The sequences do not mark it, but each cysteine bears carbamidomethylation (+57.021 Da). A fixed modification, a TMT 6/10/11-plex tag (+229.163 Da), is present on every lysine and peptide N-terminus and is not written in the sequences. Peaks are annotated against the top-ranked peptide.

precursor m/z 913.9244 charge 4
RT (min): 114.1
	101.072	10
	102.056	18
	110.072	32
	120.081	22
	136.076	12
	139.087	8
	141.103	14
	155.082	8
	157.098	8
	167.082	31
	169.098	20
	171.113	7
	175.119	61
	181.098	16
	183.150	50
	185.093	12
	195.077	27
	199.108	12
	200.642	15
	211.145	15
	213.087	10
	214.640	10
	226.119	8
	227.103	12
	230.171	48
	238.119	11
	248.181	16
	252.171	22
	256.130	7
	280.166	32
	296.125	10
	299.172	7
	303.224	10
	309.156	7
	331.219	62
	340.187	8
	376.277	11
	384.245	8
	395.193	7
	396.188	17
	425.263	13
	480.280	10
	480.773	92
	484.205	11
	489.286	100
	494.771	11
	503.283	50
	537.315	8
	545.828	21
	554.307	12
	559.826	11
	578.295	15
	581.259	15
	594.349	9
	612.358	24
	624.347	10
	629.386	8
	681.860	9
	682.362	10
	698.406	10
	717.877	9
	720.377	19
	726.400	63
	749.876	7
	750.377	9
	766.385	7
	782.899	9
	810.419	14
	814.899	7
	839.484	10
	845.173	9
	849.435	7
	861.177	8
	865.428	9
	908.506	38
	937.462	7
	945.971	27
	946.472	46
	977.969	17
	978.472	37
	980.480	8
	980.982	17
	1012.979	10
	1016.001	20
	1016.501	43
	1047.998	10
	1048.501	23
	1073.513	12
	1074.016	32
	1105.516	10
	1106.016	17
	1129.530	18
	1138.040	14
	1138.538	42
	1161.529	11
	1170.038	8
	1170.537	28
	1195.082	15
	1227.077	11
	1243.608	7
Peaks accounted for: {"b5": 726.400, "b1": 331.219, "y1": 175.119, "intact tag": 230.171, "y16-CH4SO++ M+1": 946.472, "b7-H3PO4": 908.506, "y16++ M+1": 978.472, "immonium H": 110.072, "y16-CH4SO++": 945.971, "b4": 612.358, "y18-H3PO4++ M+1": 1048.501, "immonium E": 102.056, "y19-H3PO4++ M+1": 1106.016, "int PPSN": 396.188, "y16++": 977.969, "y3": 425.263, "y4": 554.307, "immonium Q": 101.072, "b6": 839.484, "a1": 303.224, "a5": 698.406, "y18-H3PO4++": 1047.998, "y19-H3PO4++": 1105.516, "b4-H2O": 594.349, "y12++ M+1": 750.377, "y12-CH4SO++": 717.877, "int PIE": 340.187, "y20-H3PO4++": 1170.038, "y6-CH4SO": 766.385, "y12++": 749.876}
Matches:
1) TPPSNLS[Phospho]PIEDAS[Phospho]PTEELRQAAEM[Oxidation]EELHR [90%]
Modifications: phosphorylation on S7, phosphorylation on S13 and oxidation on M24
Formula: C144[13C]4H241N40[15N]O60P2S
Calculated mass: 3651.6368 Da
Explained intensity: 36%
Cleavages seen: 9 of 28
Order not fixed by the main ion series: P2-S4, S7-S13, P14-E17, L18-E25, L27-H28

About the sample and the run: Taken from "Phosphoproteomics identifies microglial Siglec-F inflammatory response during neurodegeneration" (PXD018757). The sample under study is from Mus musculus. Sample conditions: method: TMT labelled, phosphopeptide enrichment, LC-MS/MS. Digestion: trypsin. Ions fragmented via HCD.